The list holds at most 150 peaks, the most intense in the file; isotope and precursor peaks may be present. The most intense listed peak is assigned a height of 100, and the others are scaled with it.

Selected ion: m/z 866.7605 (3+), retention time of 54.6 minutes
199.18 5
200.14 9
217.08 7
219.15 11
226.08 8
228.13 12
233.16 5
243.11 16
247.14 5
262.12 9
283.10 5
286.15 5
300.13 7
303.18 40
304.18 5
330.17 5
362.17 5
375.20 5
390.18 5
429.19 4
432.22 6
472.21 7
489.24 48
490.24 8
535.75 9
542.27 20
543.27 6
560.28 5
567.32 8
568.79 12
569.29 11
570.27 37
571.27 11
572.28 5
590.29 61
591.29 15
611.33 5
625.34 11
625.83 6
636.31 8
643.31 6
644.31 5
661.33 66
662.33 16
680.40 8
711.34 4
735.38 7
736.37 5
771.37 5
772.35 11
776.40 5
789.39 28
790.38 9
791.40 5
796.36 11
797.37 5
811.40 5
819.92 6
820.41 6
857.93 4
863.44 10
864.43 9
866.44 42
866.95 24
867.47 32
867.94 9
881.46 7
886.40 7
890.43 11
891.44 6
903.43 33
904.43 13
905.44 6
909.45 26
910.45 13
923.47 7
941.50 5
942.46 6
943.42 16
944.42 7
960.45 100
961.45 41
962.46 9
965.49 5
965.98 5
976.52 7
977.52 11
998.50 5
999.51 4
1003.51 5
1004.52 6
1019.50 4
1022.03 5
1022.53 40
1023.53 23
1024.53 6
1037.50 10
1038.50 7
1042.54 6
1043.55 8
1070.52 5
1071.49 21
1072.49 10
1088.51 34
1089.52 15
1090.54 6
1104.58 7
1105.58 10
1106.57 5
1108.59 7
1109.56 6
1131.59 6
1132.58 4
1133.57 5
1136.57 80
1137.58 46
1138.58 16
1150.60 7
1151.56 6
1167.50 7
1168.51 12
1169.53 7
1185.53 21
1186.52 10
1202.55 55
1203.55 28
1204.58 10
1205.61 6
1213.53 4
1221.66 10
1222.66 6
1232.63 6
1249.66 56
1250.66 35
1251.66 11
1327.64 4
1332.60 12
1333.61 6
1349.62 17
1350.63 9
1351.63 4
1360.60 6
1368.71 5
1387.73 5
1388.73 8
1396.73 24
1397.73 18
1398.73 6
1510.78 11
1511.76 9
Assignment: VFDAHPELLNLFNQGNQATGEQR [99%]
Theoretical neutral mass: 2597.2623 Da
Precursor error: -1.0 ppm
Bonds covered: 18 of 22
Protein match: nitric oxide dioxygenase (hmpA, Q0RFT4)
Position in protein: 61-83
Neutral mass: 2597.260 Da
Fragment annotation: 303.18 = y2, 432.22 = y3, 489.24 = y4, 590.29 = y5, 661.33 = y6, 789.39 = y7, 903.43 = y8, 960.45 = y9, 1088.51 = y10, 1202.55 = y11, 1349.62 = y12, 247.14 = b2, 362.17 = b3, 570.27 = b5, 796.36 = b7, 909.45 = b8, 1022.53 = b9, 1136.57 = b10, 568.79 = b10^2+, 1249.66 = b11, 625.34 = b11^2+, 1396.73 = b12, 1510.78 = b13, 819.92 = b14^2+, 286.15 = y2-NH3, 472.21 = y4-NH3, 643.31 = y6-H2O, 771.37 = y7-H2O, 772.35 = y7-NH3, 886.40 = y8-NH3, 943.42 = y9-NH3, 1071.49 = y10-NH3, 535.75 = y10-H2O^2+, 1185.53 = y11-NH3, 1332.60 = y12-NH3, 1004.52 = b9-H2O, 560.28 = b10-NH3^2+, 1232.63 = b11-NH3, 811.40 = b14-NH3^2+, 219.15 = a2, 542.27 = a5, 881.46 = a8, 1108.59 = a10, 1221.66 = a11, 200.14 = internal-LN-CO, 228.13 = internal-LN, 243.11 = internal-NQ, 262.12 = internal-FN, 375.20 = internal-NLF, 390.18 = internal-FNQ, 680.40 = internal-PELLNL, 304.18 = y2 isotope, 569.29 = b10^2+ isotope, 571.27 = b5 isotope, 572.28 = b5 2nd isotope, 591.29 = y5 isotope, 662.33 = y6 isotope, 790.38 = y7 isotope, 820.41 = b14^2+ isotope, 904.43 = y8 isotope, 905.44 = y8 2nd isotope, 910.45 = b8 isotope, 944.42 = y9-NH3 isotope, 961.45 = y9 isotope, 962.46 = y9 2nd isotope, 1023.53 = b9 isotope, 1024.53 = b9 2nd isotope, 1072.49 = y10-NH3 isotope, 1089.52 = y10 isotope, 1137.58 = b10 isotope, 1138.58 = b10 2nd isotope, 1186.52 = y11-NH3 isotope, 1203.55 = y11 isotope, 1222.66 = a11 isotope, 1250.66 = b11 isotope, 1251.66 = b11 2nd isotope, 1333.61 = y12-NH3 isotope, 1350.63 = y12 isotope, 1351.63 = y12 2nd isotope, 1397.73 = b12 isotope, 1398.73 = b12 2nd isotope
Probable co-eluting peptide: SEIFTTAEDSQPSVQIQVFQGER, 3+, precursor 866.09. Ions: 217.08 = b2, 330.17 = b3, 636.31 = y5, 735.38 = y6, 863.44 = y7, 976.52 = y8, 1104.58 = y9, 1387.73 = y12

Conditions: The specimen is from Frankia alni ACN14a. Proteins briefly run into SDS-PAGE, excised as a single band, trypsin-digested; peptides analysed by nanoLC-MS/MS on a Q Exactive HF. The sample: strain: ACN14a. Cleaved with trypsin.